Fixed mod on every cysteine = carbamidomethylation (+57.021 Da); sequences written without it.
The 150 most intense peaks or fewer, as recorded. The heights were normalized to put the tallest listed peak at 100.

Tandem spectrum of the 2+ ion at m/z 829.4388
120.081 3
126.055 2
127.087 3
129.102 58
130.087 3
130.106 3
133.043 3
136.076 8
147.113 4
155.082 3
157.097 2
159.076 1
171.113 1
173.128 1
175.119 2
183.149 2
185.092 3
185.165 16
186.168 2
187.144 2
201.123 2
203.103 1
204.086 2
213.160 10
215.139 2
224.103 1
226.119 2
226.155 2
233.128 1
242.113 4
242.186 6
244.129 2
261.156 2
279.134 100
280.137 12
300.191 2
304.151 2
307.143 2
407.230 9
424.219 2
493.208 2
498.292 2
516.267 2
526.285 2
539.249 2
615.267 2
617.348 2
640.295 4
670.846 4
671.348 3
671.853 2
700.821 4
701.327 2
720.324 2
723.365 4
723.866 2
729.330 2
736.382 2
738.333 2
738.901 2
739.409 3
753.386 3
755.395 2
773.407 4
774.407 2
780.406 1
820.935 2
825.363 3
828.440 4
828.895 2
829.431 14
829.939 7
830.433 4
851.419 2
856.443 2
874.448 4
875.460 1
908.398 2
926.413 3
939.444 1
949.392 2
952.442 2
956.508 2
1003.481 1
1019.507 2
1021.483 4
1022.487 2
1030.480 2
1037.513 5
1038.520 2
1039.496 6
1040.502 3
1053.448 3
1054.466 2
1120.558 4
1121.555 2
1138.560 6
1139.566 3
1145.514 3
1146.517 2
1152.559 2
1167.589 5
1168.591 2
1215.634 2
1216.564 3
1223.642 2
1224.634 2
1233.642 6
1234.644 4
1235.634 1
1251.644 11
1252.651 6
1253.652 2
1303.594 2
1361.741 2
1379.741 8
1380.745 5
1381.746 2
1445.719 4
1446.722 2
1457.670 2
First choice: VLSTDKETYTLKPY
Estimated confidence: very high
Elemental formula: C76H120N16O25
Monoisotopic mass: 1656.8611 Da
Precursor mass error: +1.2 ppm
Bonds covered: 10 of 13
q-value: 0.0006
Precursor neutral mass: 1656.863 Da
Specificity: one end was not made by the enzyme
Interpreted peaks: 279.134 (y2), 185.165 (a2), 280.137 (y2 M+1), 1251.644 (b11), 213.160 (b2), 407.230 (y3), 1379.741 (b12), 136.076 (Y immonium), 242.186 (LK internal), 1233.642 (b11-18), 1138.560 (b10), 1252.651 (b11 M+1), 1380.745 (b12 M+1), 1037.513 (b9), 1120.558 (b10-18), 773.407 (b7), 1234.644 (b11-18 M+1), 670.846 (y11-18^2), 1445.719 (y12), 874.448 (b8), 723.365 (y12^2), 671.348 (y11-18^2 M+1), 1139.566 (b10 M+1), 739.409 (b13^2 M+1), 201.123 (LS internal), 1121.555 (b10-18 M+1), 738.901 (b13^2), 1019.507 (b9-18), 244.129 (DK internal), 723.866 (y12^2 M+1), 516.267 (b5), 755.395 (b7-18), 1038.520 (b9 M+1), 1253.652 (b11 M+2), 215.139 (TL internal), 1361.741 (b12-18), 187.144 (TL-28 internal), 671.853 (y11-18^2 M+2), 856.443 (b8-18), 1381.746 (b12 M+2), 820.935 (precursor-17^2), 1446.722 (y12 M+1), 226.155 (KP internal), 300.191 (b3), 186.168 (a2 M+1), 774.407 (b7 M+1), 173.128 (LS-28 internal)

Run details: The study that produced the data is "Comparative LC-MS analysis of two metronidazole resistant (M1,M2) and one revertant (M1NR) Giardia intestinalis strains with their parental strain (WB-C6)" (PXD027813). Taxon: Giardia lamblia ATCC 50803. Sample details: material: trophozoite cells; medium: TYI-S-33; strain: WB-C6; genotype: parental, metronidazole sensitive. Protease used: trypsin. Instrument: Q Exactive Plus; fragmentation: HCD.